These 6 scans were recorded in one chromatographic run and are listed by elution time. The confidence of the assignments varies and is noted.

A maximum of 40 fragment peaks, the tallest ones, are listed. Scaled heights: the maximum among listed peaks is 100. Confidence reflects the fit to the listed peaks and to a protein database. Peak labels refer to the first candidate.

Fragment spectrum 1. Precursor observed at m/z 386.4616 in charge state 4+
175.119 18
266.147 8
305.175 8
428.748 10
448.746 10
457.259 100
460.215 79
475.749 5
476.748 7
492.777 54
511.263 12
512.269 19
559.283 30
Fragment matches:
175.119	y1
305.175	y8+++
428.748	y7++
448.746	y8-NH3++
457.259	y8++
460.215	b4
492.777	y9++
559.283	b5
Possible peptides:
1. TRSDVAGGGKRPWR [fairly high]
Modified residues: none
Share of listed intensity explained: 86%
Observed mass: 1541.817 Da

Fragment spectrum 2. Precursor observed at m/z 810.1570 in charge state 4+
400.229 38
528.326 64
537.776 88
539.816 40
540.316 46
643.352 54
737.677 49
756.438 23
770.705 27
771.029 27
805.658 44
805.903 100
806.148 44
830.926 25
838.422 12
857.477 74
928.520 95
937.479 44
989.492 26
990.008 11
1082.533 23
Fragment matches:
400.229	y3
528.326	y4
537.776	b11++
643.352	y5
737.677	b21+++
756.438	y6
770.705	b22+++
805.658	precursor-H2O++++
805.903	precursor-NH3++++
806.148	precursor-NH3++++ 13C
838.422	b9
857.477	y7
928.520	y8
937.479	b10
989.492	y18++
1082.533	y19++
Possible peptides:
1. RAGQPAAEGVHWSSKGEGEFEVATIDKPQR [fairly high]
Modified residues: none
Share of listed intensity explained: 84%
Observed mass: 3236.599 Da

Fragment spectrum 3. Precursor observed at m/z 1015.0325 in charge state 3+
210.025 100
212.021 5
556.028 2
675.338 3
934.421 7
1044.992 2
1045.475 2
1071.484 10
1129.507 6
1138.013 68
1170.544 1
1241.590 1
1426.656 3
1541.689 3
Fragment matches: no ion series assigned
Possible peptides: no confident match
Observed mass: 3042.076 Da

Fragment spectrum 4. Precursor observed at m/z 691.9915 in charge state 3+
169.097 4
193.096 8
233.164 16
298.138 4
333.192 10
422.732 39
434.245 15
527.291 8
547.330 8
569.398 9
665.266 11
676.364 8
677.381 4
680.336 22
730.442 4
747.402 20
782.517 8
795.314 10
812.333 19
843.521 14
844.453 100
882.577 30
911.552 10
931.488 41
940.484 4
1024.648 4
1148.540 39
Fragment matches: no ion series assigned
Possible peptides: not identified
Observed mass: 2072.953 Da

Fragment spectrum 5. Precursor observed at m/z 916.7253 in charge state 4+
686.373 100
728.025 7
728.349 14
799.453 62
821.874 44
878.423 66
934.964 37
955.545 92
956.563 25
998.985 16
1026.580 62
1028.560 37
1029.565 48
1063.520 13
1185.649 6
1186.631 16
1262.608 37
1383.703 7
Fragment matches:
686.373	y6
728.025	b19+++
799.453	y7
821.874	b14++
878.423	b15++
934.964	b16++
955.545	y9
998.985	b17++
1026.580	y10
1262.608	b22++
Possible peptides:
1. HLEQQHQALANDEQLLQQGLNDLAGVLPEEALK via the M+1 peak [fairly high]
Modified residues: none
Share of listed intensity explained: 76%
Observed mass: 3662.872 Da (M+1 peak)

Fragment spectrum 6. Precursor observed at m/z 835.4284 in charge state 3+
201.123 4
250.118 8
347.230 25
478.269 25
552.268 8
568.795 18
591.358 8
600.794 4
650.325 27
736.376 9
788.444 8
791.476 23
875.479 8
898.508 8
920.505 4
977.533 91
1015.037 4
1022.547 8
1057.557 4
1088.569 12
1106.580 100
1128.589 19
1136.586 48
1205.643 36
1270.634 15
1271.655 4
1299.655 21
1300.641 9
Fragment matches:
201.123	int. LS
347.230	y3
478.269	y4
568.795	b10++
591.358	y5
650.325	b11++
788.444	b7
791.476	y7
875.479	b8
920.505	y8
977.533	y9
1022.547	b9
1088.569	y10-H2O
1106.580	y10
1136.586	b10
1205.643	y11
1271.655	a11
1299.655	b11
Possible peptides:
1. VPHNLNLSFNYVEGESLLMSLK [fairly high]
Modified residues: none
Share of listed intensity explained: 84%
Observed mass: 2503.263 Da

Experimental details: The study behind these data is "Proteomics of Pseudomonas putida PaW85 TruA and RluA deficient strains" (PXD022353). The sample was sourced from Pseudomonas putida KT2440. Recorded for this sample: strain: PaW85 (KT2440 isogenic); material: whole cells; genotype: truA deletion; medium: M9 glucose + casamino acids; time: mid-log phase. Proteolytic enzyme: trypsin. The spectra were recorded on LTQ Orbitrap XL.